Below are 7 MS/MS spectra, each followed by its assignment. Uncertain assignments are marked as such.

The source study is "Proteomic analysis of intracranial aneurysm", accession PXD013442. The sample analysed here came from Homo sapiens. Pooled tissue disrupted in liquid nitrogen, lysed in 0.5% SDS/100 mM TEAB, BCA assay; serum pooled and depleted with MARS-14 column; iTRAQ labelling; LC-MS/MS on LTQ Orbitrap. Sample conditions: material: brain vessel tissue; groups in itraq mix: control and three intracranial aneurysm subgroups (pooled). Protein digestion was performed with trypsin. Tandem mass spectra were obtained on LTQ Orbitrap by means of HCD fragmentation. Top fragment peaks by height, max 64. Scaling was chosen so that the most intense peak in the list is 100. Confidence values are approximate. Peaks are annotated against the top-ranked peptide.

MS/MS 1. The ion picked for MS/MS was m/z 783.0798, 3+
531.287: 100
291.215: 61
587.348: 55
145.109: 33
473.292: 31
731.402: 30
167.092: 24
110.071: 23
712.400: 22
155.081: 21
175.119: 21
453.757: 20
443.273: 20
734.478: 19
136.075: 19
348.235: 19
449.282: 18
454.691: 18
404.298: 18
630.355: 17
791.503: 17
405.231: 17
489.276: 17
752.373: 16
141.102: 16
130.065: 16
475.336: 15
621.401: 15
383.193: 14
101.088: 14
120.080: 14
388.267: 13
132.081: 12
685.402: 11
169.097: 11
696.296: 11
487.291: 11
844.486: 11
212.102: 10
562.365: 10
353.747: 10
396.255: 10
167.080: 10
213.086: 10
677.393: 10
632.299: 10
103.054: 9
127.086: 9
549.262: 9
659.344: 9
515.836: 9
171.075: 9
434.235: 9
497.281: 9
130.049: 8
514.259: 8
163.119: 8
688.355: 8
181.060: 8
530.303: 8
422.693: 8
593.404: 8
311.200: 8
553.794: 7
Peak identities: 175.119 -> y1; 621.401 -> b3; 311.200 -> b3++; 734.478 -> b4; 791.503 -> b5; 396.255 -> b5++; 473.292 -> b7++; 593.404 -> a3; 120.080 -> immonium F; 145.109 -> intact tag
Shortlist:
1. (+144.10)-K(+144.10)GFIGPGVDVPAPDMNTGER at M+2 (low)

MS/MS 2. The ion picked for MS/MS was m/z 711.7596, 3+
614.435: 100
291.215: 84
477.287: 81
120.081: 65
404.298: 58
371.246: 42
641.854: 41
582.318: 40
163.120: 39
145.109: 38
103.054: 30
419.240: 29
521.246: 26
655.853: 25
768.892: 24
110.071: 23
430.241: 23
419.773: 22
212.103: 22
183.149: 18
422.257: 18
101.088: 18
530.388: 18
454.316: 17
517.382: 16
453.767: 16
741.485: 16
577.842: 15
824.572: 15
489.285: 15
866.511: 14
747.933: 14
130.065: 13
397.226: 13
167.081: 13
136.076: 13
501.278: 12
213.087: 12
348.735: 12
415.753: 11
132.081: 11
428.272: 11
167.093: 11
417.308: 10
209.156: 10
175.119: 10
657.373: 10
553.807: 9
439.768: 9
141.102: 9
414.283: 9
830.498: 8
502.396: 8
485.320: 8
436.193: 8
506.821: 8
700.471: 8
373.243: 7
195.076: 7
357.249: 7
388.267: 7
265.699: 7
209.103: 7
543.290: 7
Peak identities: 175.119 -> y1; 543.290 -> y5; 866.511 -> y8; 417.308 -> b1; 209.156 -> b1++; 830.498 -> b6; 415.753 -> b6++; 577.842 -> b9++; 145.109 -> intact tag
Shortlist:
1. (+144.10)-K(+144.10)EGGLGPLNIPLLAD(-18.01)VTR (very low)
2. (+144.10)-K(+144.10)EGGLGPLNIPLLADVT(-18.01)R (very low)

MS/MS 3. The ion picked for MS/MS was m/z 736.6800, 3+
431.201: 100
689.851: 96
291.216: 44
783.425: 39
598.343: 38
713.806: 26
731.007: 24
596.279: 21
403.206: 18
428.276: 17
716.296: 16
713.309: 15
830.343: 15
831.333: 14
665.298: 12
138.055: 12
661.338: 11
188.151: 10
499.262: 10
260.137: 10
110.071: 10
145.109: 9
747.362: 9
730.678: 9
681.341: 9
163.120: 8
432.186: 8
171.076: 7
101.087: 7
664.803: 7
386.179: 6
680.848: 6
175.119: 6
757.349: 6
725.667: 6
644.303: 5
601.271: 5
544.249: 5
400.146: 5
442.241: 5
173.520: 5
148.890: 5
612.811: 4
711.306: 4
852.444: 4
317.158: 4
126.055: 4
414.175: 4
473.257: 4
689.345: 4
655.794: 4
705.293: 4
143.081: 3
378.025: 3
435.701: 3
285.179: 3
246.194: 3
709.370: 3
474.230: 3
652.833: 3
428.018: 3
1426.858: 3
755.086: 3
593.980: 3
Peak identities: 291.216 -> y1; 428.276 -> y2; 598.343 -> y4; 783.425 -> y6; 612.811 -> y10++; 661.338 -> y11++; 689.851 -> y12++; 747.362 -> y13++; 260.137 -> b1; 317.158 -> b2; 431.201 -> b3; 544.249 -> b4; 601.271 -> b5; 830.343 -> b7; 655.794 -> b12++; 713.309 -> b13++; 709.370 -> y5-NH3; 652.833 -> y11-NH3++; 680.848 -> y12-H2O++; 681.341 -> y12-NH3++; 414.175 -> b3-NH3; 403.206 -> a3; 730.678 -> precursor-H2O+++; 731.007 -> precursor-NH3+++; 143.081 -> P(+15.99)G-CO internal; 171.076 -> P(+15.99)G internal; 386.179 -> GRDG internal; 400.146 -> P(+15.99)GND internal; 596.279 -> PP(+15.99)GRDG internal; 110.071 -> immonium H; 145.109 -> intact tag
Shortlist:
1. (+144.10)-DGNP(+15.99)GNDGPP(+15.99)GRDGQP(+15.99)GHK(+144.10) (medium)

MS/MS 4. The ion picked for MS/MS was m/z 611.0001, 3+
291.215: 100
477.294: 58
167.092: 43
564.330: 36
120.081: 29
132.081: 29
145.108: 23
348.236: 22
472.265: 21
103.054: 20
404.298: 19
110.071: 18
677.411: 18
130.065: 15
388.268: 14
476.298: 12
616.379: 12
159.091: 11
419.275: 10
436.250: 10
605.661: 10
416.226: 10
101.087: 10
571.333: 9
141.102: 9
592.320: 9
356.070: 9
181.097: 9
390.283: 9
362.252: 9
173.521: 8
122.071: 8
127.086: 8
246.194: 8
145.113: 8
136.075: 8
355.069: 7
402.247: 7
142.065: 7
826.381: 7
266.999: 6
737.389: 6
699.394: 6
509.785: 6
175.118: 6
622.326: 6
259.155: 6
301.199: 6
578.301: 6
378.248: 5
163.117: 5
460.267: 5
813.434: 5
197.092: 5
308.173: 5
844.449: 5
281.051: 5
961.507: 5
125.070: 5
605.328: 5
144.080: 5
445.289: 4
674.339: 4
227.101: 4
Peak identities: 291.215 -> y1; 477.294 -> y2; 564.330 -> y3; 677.411 -> y4; 436.250 -> y5++; 509.785 -> y6++; 737.389 -> y10++; 259.155 -> b1; 472.265 -> b3; 571.333 -> b4; 699.394 -> b5; 813.434 -> b6; 460.267 -> y2-NH3; 622.326 -> y8-NH3++; 605.328 -> precursor-NH3+++; 308.173 -> H(+57.02)I internal; 110.071 -> immonium H; 120.081 -> immonium F; 159.091 -> immonium W; 145.108 -> intact tag
Shortlist:
1. (+144.10)-NVNVQNFH(+57.02)ISWK(+144.10) (fairly high)
Calculated mass: 1829.9780 Da
Explained intensity: 47%
Bond coverage: 11 of 11

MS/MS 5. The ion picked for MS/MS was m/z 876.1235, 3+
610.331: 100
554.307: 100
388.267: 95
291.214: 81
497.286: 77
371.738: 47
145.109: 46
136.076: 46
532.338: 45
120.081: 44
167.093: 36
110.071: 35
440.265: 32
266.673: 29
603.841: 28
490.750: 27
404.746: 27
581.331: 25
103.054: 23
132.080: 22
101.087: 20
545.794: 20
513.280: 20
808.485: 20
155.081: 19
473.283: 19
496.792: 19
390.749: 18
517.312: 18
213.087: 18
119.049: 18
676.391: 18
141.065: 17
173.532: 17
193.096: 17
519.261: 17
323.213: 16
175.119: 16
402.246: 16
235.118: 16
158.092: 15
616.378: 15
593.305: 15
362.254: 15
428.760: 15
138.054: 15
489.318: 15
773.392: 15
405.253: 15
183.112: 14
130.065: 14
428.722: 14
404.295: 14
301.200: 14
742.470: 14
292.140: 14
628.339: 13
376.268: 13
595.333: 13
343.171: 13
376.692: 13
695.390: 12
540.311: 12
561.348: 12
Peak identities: 175.119 -> y1; 343.171 -> y3; 513.280 -> y5; 610.331 -> y6; 773.392 -> y7; 532.338 -> b2; 266.673 -> b2++; 323.213 -> b3++; 808.485 -> b4; 404.746 -> b4++; 440.265 -> b5++; 497.286 -> b6++; 554.307 -> b7++; 603.841 -> b8++; 158.092 -> y1-NH3; 593.305 -> y6-NH3; 545.794 -> b7-NH3++; 595.333 -> b8-NH3++; 695.390 -> b10-NH3++; 136.076 -> immonium Y; 145.109 -> intact tag
Shortlist:
1. (+144.10)-K(+144.10)DLYANNVLSGGTTMYPGIAD(-18.01)R (fairly high)
Calculated mass: 2625.3465 Da
Explained intensity: 43%
Bond coverage: 12 of 21

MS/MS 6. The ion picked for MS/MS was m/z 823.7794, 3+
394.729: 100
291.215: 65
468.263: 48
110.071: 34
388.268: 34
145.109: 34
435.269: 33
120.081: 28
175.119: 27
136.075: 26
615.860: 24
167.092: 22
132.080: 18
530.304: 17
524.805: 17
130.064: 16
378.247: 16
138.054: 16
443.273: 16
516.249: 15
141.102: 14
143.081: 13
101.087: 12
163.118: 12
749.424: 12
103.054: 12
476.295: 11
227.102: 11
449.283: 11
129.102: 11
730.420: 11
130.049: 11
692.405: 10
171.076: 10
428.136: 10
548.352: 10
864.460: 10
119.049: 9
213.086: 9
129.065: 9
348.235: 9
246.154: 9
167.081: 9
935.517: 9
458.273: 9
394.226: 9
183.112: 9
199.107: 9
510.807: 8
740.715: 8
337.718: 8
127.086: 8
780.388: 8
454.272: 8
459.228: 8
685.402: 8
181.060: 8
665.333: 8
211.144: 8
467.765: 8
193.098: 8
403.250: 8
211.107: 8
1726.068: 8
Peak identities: 291.215 -> y1; 378.247 -> y2; 435.269 -> y3; 548.352 -> y4; 692.405 -> y6; 749.424 -> y7; 864.460 -> y8; 394.729 -> b5++; 935.517 -> b6; 468.263 -> b6++; 524.805 -> b7++; 615.860 -> b9-H2O++; 120.081 -> immonium F; 145.109 -> intact tag
Shortlist:
1. (+144.10)-QK(+144.10)GADFLVTEVEN(+0.98)GGSLGSK(+144.10) (fairly high)
Calculated mass: 2468.3124 Da
Explained intensity: 40%
Bond coverage: 10 of 19

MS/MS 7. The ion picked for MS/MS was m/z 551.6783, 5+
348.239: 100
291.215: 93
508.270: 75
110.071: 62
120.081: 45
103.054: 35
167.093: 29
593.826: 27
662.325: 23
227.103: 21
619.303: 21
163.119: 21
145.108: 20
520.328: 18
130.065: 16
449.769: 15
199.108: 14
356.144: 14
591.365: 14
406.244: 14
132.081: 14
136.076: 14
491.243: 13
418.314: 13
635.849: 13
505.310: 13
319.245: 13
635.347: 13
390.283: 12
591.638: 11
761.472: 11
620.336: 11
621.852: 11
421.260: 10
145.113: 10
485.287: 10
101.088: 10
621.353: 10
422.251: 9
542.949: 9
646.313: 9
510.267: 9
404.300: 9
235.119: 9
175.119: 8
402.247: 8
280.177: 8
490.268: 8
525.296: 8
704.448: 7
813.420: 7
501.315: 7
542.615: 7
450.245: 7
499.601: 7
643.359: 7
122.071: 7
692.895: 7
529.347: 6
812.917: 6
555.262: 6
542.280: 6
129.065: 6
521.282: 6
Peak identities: 291.215 -> y1; 348.239 -> y2; 508.270 -> y3; 421.260 -> b2; 520.328 -> b3; 591.365 -> b4; 704.448 -> b5; 761.472 -> b6; 449.769 -> b7++; 485.287 -> b8++; 635.347 -> b10++; 812.917 -> b13++; 542.280 -> b13+++; 491.243 -> y3-NH3; 619.303 -> y4-NH3; 280.177 -> a1; 199.108 -> PE-CO internal; 227.103 -> PE internal; 235.119 -> HP internal; 356.144 -> PEE internal; 110.071 -> immonium H; 120.081 -> immonium F; 136.076 -> immonium Y; 542.615 -> b13+++ 13C; 542.949 -> b13+++ 13C2; 635.849 -> b10++ 13C; 813.420 -> b13++ 13C
Shortlist:
1. (+144.10)-YLVALGHAYHPEEFVC(+57.02)SQC(+57.02)GK(+144.10) at M+1 (high)
Calculated mass: 2752.3345 Da
Explained intensity: 59%
Bond coverage: 12 of 20